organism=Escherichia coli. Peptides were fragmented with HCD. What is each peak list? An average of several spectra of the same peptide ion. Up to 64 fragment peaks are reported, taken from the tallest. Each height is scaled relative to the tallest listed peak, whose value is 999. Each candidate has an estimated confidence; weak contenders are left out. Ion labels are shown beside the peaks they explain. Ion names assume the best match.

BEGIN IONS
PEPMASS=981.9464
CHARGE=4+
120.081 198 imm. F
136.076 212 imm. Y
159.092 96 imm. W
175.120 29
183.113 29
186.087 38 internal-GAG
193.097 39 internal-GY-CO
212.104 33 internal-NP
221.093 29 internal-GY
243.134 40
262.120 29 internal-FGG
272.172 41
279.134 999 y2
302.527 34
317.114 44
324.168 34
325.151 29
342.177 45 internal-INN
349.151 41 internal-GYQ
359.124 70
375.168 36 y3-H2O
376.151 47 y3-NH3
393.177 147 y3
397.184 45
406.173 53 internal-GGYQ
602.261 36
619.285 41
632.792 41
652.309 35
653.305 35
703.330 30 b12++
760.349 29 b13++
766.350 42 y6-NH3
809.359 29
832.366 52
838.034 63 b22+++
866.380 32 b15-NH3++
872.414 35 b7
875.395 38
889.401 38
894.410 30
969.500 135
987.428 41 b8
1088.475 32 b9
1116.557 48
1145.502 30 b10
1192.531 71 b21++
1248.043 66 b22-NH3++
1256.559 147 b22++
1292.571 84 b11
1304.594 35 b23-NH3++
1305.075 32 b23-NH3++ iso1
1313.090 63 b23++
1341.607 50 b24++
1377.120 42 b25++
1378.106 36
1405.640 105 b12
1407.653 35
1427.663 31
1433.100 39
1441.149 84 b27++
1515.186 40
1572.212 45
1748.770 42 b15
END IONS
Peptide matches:
- LGWSQYHDTGFINNN[Deamidated]GPTHENQLGAGAFGGYQVNPY (leaning)
- LGWSQYHDTGFINN[Deamidated]NGPTHENQLGAGAFGGYQVNPY (doubtful)
Source protein: Outer membrane protein A (ompA, P0A910); Protein positions: 34-69